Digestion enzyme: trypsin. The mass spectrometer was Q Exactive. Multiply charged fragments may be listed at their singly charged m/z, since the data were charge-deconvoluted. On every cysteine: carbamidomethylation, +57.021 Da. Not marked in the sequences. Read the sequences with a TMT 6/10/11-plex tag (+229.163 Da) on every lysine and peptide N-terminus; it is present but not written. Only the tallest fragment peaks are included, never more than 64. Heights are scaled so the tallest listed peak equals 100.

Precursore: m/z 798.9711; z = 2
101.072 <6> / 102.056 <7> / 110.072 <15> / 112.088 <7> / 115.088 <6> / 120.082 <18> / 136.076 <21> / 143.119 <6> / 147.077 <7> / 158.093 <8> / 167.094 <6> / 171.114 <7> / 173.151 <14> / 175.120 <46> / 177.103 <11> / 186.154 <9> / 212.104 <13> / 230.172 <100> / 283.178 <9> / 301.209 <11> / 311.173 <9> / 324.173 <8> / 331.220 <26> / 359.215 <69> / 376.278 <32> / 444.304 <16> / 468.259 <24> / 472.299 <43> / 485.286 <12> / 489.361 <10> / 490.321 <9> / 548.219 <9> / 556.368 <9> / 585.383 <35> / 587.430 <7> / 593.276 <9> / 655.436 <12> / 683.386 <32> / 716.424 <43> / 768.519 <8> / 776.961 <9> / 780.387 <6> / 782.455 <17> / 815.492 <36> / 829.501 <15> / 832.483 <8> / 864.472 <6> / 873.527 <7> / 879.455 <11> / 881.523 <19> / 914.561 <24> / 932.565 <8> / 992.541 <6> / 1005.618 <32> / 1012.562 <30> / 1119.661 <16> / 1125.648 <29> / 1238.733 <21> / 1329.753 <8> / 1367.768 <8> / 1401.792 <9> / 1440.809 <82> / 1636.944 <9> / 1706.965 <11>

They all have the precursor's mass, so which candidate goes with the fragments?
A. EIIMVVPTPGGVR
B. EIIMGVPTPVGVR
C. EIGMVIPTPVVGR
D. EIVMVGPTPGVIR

A (EIIMVVPTPGGVR). b and y ions matched to peaks: 14 for A, 9 for B, 5 for C and 5 for D.

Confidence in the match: secure
Peaks accounted for: {"imm. E": 102.056, "imm. R-NH3": 112.088, "y_1-NH3": 158.093, "y_1": 175.120, "internal PGG": 212.104, "intact tag": 230.172, "internal PGGV": 311.173, "a_1": 331.220, "b_1": 359.215, "a_2": 444.304, "y_5-NH3": 468.259, "b_2": 472.299, "y_5": 485.286, "b_3": 585.383, "y_7": 683.386, "b_4": 716.424, "y_8": 782.455, "b_5": 815.492, "y_9": 881.523, "b_6": 914.561, "y_10": 1012.562, "y_11": 1125.648, "y_12": 1238.733}